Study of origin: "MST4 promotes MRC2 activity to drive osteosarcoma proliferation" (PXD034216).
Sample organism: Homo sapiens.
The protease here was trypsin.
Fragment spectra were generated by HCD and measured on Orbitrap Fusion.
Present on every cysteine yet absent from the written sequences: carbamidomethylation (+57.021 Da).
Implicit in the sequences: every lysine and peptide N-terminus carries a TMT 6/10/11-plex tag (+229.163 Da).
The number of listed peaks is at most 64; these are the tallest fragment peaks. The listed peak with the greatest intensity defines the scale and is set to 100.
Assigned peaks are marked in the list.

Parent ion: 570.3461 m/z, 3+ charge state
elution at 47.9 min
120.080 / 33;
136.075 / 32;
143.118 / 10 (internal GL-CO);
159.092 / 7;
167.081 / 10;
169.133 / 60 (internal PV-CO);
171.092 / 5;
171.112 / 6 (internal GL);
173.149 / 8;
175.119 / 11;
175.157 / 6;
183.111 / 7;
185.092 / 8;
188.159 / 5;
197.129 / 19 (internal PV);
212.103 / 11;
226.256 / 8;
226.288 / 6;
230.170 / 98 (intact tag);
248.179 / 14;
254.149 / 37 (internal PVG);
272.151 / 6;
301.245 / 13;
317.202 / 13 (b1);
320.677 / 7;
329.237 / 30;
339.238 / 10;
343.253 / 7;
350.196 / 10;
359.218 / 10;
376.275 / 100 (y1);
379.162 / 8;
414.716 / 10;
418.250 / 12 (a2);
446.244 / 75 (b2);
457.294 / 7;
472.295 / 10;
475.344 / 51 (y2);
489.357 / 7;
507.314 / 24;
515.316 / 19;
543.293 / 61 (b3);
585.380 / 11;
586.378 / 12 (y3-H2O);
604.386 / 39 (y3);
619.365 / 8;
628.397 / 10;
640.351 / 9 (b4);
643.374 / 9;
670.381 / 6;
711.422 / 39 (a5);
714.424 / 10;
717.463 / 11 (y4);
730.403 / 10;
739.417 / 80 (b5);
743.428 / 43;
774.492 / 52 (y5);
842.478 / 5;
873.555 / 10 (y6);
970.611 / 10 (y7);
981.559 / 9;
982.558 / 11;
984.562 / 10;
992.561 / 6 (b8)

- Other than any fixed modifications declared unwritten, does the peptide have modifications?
  No, nothing to report.

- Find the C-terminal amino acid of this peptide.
  Lysine (K)

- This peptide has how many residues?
  Residues: 12.

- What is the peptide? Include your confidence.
  SEPPVPVGLEVK [confident]

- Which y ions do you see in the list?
  y1, y2, y3, y4, y5, y6 and y7.

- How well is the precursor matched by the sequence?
  The theoretical m/z is 570.3465, which gives an error of -0.7 ppm.